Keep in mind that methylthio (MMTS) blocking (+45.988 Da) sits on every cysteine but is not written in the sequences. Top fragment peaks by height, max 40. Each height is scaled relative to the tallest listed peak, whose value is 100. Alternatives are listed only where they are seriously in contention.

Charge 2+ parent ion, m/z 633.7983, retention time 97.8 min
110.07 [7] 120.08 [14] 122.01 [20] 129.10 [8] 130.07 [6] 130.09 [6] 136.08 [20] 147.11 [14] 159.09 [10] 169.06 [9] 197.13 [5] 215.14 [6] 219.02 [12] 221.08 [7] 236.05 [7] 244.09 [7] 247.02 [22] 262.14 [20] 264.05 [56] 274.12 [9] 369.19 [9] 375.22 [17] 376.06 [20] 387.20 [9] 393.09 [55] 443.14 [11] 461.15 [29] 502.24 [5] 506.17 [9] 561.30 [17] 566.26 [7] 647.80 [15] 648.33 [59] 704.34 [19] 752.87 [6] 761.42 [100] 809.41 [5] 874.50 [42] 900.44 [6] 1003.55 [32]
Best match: CNEIISWLDK (99%)
Calculated monoisotopic mass: 1265.5784 Da
Matched intensity: 74%
Bond coverage: 8 of 9
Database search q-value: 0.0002
Residues whose order the peaks leave open: C1-N2
Annotation:
110.07 [7] [unknown] 120.08 [14] [unknown] 122.01 [20] [a1] 129.10 [8] [y1-H2O] 130.07 [6] [unknown] 130.09 [6] [y1-NH3] 136.08 [20] [unknown] 147.11 [14] [y1] 159.09 [10] [immonium W] 169.06 [9] [unknown] 197.13 [5] [unknown] 215.14 [6] [unknown] 219.02 [12] [unknown] 221.08 [7] [unknown] 236.05 [7] [a2] 244.09 [7] [internal-NE] 247.02 [22] [b2-NH3] 262.14 [20] [y2] 264.05 [56] [b2] 274.12 [9] [internal-SW] 369.19 [9] [internal-ISW-H2O] 375.22 [17] [y3] 376.06 [20] [b3-NH3] 387.20 [9] [internal-ISW] 393.09 [55] [b3] 443.14 [11] [unknown] 461.15 [29] [unknown] 502.24 [5] [unknown] 506.17 [9] [b4] 561.30 [17] [y4] 566.26 [7] [unknown] 647.80 [15] [unknown] 648.33 [59] [y5] 704.34 [19] [unknown] 752.87 [6] [unknown] 761.42 [100] [y6] 809.41 [5] [unknown] 874.50 [42] [y7] 900.44 [6] [unknown] 1003.55 [32] [y8]

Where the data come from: Sample species: Rattus norvegicus. The sample: strain: BXH6 recombinant inbred; material: liver; genotype: Tuft1 nonsense mutant. The digest was prepared with trypsin. Spectra were acquired by HCD fragmentation; the instrument was Orbitrap Exploris 480.